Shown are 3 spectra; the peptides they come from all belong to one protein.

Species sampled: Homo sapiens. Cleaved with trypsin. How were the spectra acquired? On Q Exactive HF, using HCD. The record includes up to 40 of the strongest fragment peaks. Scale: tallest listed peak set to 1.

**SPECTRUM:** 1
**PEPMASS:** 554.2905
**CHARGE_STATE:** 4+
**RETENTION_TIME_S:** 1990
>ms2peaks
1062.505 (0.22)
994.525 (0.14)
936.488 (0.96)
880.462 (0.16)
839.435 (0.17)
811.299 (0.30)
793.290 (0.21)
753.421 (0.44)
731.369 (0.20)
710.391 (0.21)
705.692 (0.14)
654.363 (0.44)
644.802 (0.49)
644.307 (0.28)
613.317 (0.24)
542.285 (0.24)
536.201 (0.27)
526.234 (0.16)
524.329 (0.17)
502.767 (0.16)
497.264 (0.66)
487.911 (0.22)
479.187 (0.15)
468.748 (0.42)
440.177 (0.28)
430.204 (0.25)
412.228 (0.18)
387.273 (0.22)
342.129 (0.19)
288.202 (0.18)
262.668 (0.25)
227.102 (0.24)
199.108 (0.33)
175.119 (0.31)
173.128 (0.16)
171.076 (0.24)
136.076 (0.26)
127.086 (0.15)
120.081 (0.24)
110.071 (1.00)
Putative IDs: {"VTLRGPEPGSHFPEGEHVIR": "firm"}
Peak assignments: 110.071: H immonium; 936.488: y8; 753.421: b7; 468.748: y8++; 199.108: int PE-CO; 175.119: y1; 262.668: y4++; 542.285: y9++; 120.081: F immonium; 227.102: int PE; 487.911: y13+++; 387.273: y3; 710.391: y6; 731.369: y13++; 288.202: y2; 839.435: y7; 524.329: y4; 173.128: a2; 994.525: b10; 705.692: y19+++

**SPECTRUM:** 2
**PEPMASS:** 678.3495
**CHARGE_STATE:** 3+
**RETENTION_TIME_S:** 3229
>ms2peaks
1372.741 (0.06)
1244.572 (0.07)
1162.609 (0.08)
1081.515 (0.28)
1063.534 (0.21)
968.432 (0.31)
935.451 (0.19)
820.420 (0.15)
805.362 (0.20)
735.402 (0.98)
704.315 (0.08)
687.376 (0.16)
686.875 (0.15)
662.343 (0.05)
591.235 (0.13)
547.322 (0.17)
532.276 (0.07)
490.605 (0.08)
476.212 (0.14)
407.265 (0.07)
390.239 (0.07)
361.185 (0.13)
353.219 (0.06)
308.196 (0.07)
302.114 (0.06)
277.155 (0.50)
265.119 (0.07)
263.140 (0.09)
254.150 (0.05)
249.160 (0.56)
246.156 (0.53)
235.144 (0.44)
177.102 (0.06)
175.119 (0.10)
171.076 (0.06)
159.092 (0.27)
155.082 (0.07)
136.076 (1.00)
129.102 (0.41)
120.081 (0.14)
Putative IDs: {"VYWDPPLVKDSADGTITR": "firm"}
Peak assignments: 136.076: Y immonium; 735.402: y14++; 235.144: a2; 159.092: W immonium; 1063.534: y10; 935.451: y9; 547.322: y5; 687.376: y13++ M+1; 686.875: y13++; 820.420: y8; 175.119: y1; 263.140: b2; 1162.609: y11; 308.196: int PPL; 407.265: int PPLV; 532.276: y10++; 1372.741: y13; 302.114: int WD; 662.343: y6

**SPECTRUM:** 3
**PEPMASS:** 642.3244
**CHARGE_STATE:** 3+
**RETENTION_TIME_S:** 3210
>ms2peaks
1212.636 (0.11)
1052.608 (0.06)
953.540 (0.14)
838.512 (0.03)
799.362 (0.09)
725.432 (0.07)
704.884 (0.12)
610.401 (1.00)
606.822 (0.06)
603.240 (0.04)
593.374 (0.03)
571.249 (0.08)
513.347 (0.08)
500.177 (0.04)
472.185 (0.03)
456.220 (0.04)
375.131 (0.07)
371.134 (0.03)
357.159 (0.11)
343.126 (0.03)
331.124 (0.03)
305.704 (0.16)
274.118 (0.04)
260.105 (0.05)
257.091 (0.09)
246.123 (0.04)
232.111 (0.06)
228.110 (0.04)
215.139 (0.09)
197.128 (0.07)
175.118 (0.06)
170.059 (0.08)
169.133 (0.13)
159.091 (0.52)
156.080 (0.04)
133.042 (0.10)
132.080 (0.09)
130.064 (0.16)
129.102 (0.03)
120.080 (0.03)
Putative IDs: {"WSGGEPVC(cam)VDIDPPKIR": "firm"}
Peak assignments: 610.401: y5; 159.091: W immonium; 305.704: y5++; 953.540: y8; 169.133: int PV-CO; 704.884: y12++; 1212.636: y10; 357.159: int PVC(cam); 133.042: C(cam) immonium; 513.347: y4; 571.249: int PVC(cam)VD; 197.128: int PV; 725.432: y6; 375.131: int C(cam)VD; 175.118: y1; 606.822: y10++; 1052.608: y9; 232.111: int VC(cam)-CO; 260.105: int VC(cam); 274.118: b2; 246.123: a2; 838.512: y7; 331.124: int SGGE; 593.374: y5-NH3

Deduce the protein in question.
Sushi repeat-containing protein SRPX2 (SRPX2, O60687).

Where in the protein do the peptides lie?
WSGGEPVCVDIDPPKIR (169-185), VYWDPPLVKDSADGTITR (203-220), VTLRGPEPGSHFPEGEHVIR (221-240).

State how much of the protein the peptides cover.
The peptides cover 55 of the 465 residues, i.e. 12%.